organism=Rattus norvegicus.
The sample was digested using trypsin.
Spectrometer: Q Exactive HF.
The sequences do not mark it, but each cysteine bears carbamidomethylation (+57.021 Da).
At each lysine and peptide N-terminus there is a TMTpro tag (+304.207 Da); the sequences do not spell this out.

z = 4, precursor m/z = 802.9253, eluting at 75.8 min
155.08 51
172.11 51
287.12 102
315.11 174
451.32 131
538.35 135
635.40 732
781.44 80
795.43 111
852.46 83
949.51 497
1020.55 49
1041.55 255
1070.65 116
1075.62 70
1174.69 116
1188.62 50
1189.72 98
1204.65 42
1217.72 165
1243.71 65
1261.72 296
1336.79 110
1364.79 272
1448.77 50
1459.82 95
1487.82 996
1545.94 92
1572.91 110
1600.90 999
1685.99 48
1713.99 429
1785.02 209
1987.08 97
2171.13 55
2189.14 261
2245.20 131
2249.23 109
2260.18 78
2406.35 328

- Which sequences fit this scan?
  RPLFQEVSPELLASDSDAPGCPSK (almost certain)

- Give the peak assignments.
  155.08 is PG internal; 315.11 is PGC internal; 451.32 is y1; 538.35 is y2; 635.40 is y3; 795.43 is y4; 852.46 is y5; 949.51 is y6; 1020.55 is y7; 1075.62 is b6; 1174.69 is b7; 1243.71 is b8-H2O; 1261.72 is b8; 1459.82 is a10; 1487.82 is b10; 1572.91 is a11; 1600.90 is b11; 1685.99 is a12; 1713.99 is b12; 1785.02 is b13; 1987.08 is b15; 2171.13 is b17-H2O; 2189.14 is b17; 2260.18 is b18